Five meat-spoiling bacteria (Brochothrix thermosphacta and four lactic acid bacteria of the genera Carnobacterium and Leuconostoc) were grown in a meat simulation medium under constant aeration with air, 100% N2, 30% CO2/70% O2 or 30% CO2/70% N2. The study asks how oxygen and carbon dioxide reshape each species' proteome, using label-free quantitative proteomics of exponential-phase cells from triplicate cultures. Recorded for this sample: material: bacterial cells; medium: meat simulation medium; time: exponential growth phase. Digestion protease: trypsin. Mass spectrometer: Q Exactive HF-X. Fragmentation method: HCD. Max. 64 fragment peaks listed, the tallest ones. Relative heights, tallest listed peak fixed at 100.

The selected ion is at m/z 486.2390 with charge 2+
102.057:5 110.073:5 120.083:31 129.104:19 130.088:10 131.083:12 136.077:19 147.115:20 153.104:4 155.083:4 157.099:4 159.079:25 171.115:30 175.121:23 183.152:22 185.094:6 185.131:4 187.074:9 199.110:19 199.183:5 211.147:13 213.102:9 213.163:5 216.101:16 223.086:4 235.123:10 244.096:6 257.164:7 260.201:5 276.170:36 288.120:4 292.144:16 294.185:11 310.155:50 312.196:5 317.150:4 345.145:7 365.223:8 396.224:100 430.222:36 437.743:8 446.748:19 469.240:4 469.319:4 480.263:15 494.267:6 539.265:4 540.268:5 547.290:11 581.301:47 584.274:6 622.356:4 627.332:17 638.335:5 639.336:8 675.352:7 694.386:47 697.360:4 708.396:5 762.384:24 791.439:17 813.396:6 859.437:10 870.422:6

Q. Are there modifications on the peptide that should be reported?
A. Negative.

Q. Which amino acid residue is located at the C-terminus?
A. Glycine [G].

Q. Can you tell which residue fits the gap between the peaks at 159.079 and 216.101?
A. Between the peaks lies a gap of 57.022, matching glycine (G), for which the residue mass is 57.021.

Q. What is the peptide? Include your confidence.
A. TGGEFGLPHG
Assignment confidence: 0.99

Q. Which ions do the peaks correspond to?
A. 310.155: y3, 120.083: Imm-F, 159.079: b2, 627.332: y6, 216.101: b3, 292.144: y3-H2O, 480.263: y5, 131.083: a2, 213.102: y2, 345.145: b4, 244.096: internal GGE, 813.396: y8, 870.422: y9, 110.073: Imm-H, 102.057: Imm-E, 317.150: a4

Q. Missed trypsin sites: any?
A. None were missed.

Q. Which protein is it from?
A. Aldehyde-alcohol dehydrogenase (adhE, A0AB35G039, Leuconostoc gelidum), residues 769 to 778.

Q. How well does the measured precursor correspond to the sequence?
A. We calculate m/z 486.2327, so the error is +13.0 ppm.